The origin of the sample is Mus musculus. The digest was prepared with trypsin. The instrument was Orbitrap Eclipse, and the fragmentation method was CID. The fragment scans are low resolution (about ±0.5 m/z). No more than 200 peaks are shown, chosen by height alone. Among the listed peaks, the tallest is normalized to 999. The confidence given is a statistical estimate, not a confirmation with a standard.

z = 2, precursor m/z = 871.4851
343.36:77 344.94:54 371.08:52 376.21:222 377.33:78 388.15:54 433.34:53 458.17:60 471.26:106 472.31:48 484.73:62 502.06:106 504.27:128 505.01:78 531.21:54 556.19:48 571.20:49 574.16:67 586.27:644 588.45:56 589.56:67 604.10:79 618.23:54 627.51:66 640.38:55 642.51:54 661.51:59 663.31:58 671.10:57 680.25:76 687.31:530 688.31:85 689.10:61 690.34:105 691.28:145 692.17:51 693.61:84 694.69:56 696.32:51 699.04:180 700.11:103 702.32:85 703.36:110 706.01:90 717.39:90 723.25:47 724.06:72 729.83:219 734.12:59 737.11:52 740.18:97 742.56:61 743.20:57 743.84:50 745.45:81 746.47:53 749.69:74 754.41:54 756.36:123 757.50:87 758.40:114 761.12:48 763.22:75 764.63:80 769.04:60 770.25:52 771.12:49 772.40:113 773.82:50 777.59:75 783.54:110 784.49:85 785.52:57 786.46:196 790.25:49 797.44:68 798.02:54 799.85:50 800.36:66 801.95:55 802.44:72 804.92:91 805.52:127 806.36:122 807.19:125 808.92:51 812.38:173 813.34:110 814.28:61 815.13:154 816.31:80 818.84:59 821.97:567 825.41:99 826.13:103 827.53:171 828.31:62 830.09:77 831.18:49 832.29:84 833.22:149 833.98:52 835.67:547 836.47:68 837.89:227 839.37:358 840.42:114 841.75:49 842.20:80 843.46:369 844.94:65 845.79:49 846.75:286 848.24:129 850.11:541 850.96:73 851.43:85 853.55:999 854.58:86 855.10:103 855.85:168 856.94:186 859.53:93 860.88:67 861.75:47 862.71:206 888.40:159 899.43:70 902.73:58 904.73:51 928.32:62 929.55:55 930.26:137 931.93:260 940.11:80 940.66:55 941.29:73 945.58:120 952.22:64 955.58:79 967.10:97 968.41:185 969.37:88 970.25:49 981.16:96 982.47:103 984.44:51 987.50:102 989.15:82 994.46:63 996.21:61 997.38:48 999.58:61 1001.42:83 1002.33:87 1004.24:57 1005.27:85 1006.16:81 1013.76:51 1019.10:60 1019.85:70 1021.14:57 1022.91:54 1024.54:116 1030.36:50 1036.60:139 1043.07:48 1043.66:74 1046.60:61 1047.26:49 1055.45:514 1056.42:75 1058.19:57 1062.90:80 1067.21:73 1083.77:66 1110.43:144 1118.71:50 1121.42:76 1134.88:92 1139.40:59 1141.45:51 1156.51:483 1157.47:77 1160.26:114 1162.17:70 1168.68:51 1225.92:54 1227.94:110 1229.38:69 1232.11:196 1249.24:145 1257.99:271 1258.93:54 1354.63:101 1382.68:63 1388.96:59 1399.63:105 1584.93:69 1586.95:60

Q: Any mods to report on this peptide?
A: Yes. Mods: a TMT 6/10/11-plex tag on the N-terminus.

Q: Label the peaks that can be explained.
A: 371.08 [y_4-NH3] | 388.15 [y_4] | 471.26 [b_2] | 556.19 [y_6-H2O] | 574.16 [y_6] | 586.27 [b_3] | 687.31 [y_7] | 688.31 [y_7 isotope] | 812.38 [b_5] | 813.34 [b_5 isotope] | 930.26 [y_9] | 1055.45 [b_7] | 1056.42 [b_7 isotope] | 1156.51 [y_11] | 1157.47 [y_11 isotope] | 1354.63 [b_10] | 1399.63 [y_13]

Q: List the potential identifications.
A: [TMT6plex]-LQDLLQDLGEAAAR, 0.99

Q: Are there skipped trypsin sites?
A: Zero.

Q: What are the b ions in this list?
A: b2, b3, b5, b7 and b10.